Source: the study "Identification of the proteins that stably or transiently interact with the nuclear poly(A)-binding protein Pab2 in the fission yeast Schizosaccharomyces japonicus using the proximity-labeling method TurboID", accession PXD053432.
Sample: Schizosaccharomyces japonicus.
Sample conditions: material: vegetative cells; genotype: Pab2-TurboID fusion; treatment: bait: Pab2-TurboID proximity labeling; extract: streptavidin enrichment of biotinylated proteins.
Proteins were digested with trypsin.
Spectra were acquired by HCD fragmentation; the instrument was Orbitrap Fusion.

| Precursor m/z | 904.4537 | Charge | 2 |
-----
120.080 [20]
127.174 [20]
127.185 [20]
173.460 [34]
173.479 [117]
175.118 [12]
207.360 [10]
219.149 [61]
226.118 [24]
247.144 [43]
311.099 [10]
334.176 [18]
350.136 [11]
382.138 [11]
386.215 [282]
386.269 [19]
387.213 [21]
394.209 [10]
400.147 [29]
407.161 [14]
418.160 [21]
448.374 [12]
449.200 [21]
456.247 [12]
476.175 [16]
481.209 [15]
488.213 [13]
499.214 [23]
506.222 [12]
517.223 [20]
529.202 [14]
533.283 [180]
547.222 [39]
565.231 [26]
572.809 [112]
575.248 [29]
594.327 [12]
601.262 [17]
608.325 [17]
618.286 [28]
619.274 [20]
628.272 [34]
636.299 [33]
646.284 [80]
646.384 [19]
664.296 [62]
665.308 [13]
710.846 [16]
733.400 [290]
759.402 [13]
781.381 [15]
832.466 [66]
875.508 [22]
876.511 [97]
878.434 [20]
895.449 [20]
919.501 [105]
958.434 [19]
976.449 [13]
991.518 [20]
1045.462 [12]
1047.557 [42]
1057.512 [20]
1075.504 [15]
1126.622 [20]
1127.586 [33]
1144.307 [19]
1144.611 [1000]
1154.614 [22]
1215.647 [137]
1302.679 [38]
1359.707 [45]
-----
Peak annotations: 175.118 -> y1 +R, 386.215 -> y3 +PN, 533.283 -> y4 +F, 733.400 -> y6 +SL, 832.466 -> y7 +V, 919.501 -> y8 +S, 1047.557 -> y9 +Q, 1144.611 -> y10 +P, 572.809 -> y10(2+), 1215.647 -> y11 +A, 608.325 -> y11(2+), 1302.679 -> y12 +S, 1359.707 -> y13 +G, 781.381 -> y15(2+) +SD, 247.144 -> b2 +VF, 334.176 -> b3 +S, 449.200 -> b4 +D, 506.222 -> b5 +G, 664.296 -> b7 +SA, 1075.504 -> b11, 1127.586 -> y10-17, 488.213 -> b5-18, 575.248 -> b6-18, 646.284 -> b7-18, 958.434 -> b10-18, 219.149 -> a2, 636.299 -> a7, 895.449 -> p-18(2+), 226.118 -> internal-PQ, 350.136 -> internal-FSD, 120.080 -> imm(F)
Candidate: VFSDGSAPQSVSLFPNR
Posterior probability: 0.99
Theoretical neutral mass: 1806.8901 Da | Mass error: +1.5 ppm | Bond coverage: 13 of 16 | Protein match: Proteasome interacting protein (txc1, B6K5L4) | Residues: 87-103 | Species: Schizosaccharomyces japonicus | Precursor neutral mass: 1806.893 Da